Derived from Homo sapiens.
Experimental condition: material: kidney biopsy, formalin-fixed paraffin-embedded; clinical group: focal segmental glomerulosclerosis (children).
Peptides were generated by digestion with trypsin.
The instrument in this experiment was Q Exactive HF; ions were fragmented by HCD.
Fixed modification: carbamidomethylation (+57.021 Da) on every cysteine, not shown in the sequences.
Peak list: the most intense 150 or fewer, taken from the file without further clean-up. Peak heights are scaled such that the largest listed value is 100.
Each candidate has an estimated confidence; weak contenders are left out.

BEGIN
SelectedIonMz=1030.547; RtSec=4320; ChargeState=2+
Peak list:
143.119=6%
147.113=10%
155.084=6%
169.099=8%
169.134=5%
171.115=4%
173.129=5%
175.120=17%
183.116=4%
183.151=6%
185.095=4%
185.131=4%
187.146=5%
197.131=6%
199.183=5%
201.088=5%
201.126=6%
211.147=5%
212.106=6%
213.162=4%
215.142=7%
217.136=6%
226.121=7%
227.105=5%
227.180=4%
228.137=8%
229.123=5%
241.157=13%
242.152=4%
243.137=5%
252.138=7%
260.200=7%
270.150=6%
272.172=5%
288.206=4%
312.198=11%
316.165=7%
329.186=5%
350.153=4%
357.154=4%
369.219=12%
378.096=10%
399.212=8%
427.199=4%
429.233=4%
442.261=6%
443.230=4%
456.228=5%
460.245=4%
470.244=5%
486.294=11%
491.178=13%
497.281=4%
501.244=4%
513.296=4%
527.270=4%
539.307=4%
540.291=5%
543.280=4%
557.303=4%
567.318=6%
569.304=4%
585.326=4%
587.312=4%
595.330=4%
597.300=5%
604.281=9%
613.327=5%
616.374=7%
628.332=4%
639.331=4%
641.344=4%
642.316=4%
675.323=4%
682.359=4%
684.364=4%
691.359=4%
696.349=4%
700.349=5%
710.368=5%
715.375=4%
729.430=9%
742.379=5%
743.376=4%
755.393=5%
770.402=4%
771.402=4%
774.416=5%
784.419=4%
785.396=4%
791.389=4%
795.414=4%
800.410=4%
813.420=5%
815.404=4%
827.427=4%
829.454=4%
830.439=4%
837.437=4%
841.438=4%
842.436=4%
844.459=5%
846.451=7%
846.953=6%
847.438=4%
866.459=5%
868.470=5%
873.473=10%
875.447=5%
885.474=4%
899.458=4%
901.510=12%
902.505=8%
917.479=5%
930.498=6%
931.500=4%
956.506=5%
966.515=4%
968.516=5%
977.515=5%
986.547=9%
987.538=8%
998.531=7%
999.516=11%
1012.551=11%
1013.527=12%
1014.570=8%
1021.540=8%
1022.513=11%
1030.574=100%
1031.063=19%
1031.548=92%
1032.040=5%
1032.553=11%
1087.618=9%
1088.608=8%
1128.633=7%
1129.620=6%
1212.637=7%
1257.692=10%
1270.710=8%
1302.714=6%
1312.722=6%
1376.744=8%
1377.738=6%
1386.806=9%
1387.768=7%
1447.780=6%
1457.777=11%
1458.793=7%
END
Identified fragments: 147.113: y1+ +K, 260.200: y2+ +I, 616.374: y6+, 901.510: y9+ +GDL, 1014.570: y10+ +L, 1128.633: y11+ +N, 1376.744: y13+ +TM[Oxidation], 1447.780: y14+ +A, 846.451: y16++ +PF, 241.157: b2+ +[Formyl]-VL, 312.198: b3+ +A, 369.219: b4+ +G, 613.327: b6+ +PF, 684.364: b7+ +A, 1312.722: y13-CH4SO+, 715.375: y14-H2O++, 837.437: y16-H2O++, 595.330: b6-H2O+, 213.162: a2+, 1021.540: p-H2O++, 846.953: y16++ iso1, 902.505: y9+ iso1, 1377.738: y13+ iso1
Candidate: [Formyl]-VLAGPFATM[Oxidation]NLGDLGAEVIK [strong]
Modified residues: formylation on the N-terminus and oxidation on M9
Calculated mass: 2059.0660 Da
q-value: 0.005
Source protein: Succinyl-CoA:glutarate CoA-transferase (SUGCT, Q9HAC7)
Protein's organism: Homo sapiens
Residues whose order the peaks leave open: V1-L2, P5-F6, T8-M9, G12-L14, G15-V18